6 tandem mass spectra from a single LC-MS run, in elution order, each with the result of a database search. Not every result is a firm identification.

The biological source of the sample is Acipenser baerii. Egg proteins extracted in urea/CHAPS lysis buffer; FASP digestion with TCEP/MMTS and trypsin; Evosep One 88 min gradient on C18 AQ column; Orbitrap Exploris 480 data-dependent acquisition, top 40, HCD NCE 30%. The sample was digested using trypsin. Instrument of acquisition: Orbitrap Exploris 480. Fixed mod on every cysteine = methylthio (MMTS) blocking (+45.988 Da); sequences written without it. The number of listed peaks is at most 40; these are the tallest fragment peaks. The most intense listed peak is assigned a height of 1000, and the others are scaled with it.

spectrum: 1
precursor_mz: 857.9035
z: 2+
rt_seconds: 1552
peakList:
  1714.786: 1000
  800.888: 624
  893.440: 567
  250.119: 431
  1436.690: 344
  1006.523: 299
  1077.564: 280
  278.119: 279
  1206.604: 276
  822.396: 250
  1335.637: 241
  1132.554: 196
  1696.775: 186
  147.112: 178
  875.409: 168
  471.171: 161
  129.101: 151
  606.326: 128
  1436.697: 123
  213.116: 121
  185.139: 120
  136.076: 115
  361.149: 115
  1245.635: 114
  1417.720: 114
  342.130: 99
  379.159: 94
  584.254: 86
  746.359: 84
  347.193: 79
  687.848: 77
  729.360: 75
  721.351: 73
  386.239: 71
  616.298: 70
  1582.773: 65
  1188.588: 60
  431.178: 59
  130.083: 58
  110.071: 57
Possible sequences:
1) NYTEEAIATDKEAMK selected as M+1 | 99%
Formula: C72H116N18O28S
Residues the ladder does not order: N1-Y2, K11-M14
Labelled peaks: y1-H2O 129.101, immonium Y 136.076, y1 147.112, a2 250.119, b3-H2O 361.149, b3 379.159, internal-TEEA 431.178, y5 606.326, y6 721.351, y7 822.396, y8 893.440, y9 1006.523, y10 1077.564, y11-H2O 1188.588, y11 1206.604, y12 1335.637, y13 1436.697

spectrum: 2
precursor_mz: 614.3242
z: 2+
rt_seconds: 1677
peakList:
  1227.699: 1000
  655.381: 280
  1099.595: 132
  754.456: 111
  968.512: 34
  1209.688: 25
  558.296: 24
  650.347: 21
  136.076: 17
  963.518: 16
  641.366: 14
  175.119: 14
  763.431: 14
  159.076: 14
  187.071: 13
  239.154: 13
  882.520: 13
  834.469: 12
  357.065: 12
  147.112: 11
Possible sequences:
1) DAGTQPQLQIR selected as M+1 | 75%
Labelled peaks: a2 159.076, y1 175.119, b2 187.071, y6 754.456, y7 882.520

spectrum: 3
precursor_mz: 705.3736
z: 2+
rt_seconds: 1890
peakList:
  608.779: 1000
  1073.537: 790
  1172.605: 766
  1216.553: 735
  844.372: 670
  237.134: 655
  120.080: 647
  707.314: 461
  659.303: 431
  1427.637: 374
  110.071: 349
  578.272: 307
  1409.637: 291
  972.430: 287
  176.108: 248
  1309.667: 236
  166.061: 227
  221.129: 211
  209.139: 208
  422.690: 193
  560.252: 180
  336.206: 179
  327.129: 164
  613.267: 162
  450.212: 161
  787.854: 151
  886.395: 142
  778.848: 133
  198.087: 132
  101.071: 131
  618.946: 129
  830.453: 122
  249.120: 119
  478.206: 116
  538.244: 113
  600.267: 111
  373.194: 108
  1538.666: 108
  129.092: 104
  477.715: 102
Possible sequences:
1) VHVGADEYLHLR selected as M+1 | 70%
Labelled peaks: immonium H 110.071, a2 209.139, b2 237.134, b3 336.206, y6 830.453, y9 1073.537, y10 1172.605, y11 1309.667

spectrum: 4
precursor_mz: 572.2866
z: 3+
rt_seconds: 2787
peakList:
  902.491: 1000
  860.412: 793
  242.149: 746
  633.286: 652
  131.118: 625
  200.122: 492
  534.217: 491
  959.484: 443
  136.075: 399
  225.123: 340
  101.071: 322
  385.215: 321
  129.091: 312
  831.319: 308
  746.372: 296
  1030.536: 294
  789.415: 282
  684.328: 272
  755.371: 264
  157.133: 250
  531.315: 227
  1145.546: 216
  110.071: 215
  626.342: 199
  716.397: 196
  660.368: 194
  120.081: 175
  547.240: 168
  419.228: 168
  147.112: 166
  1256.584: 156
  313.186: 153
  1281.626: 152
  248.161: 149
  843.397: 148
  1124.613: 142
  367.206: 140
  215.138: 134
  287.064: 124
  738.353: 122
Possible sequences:
1) LQAQQDAVNIVCHTK selected as M+1 | 99%
Formula: C71H120N22O23S2
Residues the ladder does not order: L1-Q2
Labelled peaks: immonium Q 101.071, immonium H 110.071, y1 147.112, b2-NH3 225.123, b2 242.149, y2 248.161, internal-CH 287.064, b3 313.186, y3-H2O 367.206, y3 385.215, y4 534.217, y5 633.286, b6 684.328, b7-NH3 738.353, y6 746.372, b7 755.371, y7-NH3 843.397, y7 860.412, y8 959.484, y9 1030.536, y10 1145.546, y11-NH3 1256.584

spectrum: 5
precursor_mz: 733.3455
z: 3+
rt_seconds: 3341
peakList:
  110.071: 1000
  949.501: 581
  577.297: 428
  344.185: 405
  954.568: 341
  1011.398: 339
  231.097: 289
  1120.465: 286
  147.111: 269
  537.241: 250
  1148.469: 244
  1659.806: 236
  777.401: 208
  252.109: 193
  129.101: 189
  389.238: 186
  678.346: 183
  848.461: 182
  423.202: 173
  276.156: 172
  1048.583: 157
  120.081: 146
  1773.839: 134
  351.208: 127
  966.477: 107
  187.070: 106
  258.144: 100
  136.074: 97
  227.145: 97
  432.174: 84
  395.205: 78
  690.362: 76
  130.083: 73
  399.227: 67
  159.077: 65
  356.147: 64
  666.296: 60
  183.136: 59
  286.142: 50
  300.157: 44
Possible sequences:
1) DAVHNPICDHVTAVTPEGFK selected as M+2 | 99%
Formula: C95H146N26O30S2
Residues the ladder does not order: D1-A2, P6-D9, P16-E17, G18-F19
Labelled peaks: immonium H 110.071, immonium F 120.081, y1-H2O 129.101, y1 147.111, a2 159.077, b2 187.070, internal-HN 252.109, a3 258.144, b3 286.142, y3 351.208, a4 395.205, b4 423.202, b5 537.241, y5 577.297, y6 678.346, y7 777.401, y8 848.461, y9 949.501, b9 1011.398, y10 1048.583, a10 1120.465, b10 1148.469, y15 1659.806, y16 1773.839

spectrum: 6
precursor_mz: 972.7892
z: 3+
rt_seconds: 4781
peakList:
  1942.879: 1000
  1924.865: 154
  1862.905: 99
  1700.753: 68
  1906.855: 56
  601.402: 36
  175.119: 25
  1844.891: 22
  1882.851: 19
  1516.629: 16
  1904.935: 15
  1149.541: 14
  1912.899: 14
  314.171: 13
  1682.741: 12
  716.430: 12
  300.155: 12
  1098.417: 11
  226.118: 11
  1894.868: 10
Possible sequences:
1) LGEISVESGNYPQATEDFQECLAIQK selected as M+1 | 45%
2) EALQYFYFLRNEKDSQGENMFMR | 5%
Labelled peaks (first sequence): b3 300.155, b11 1149.541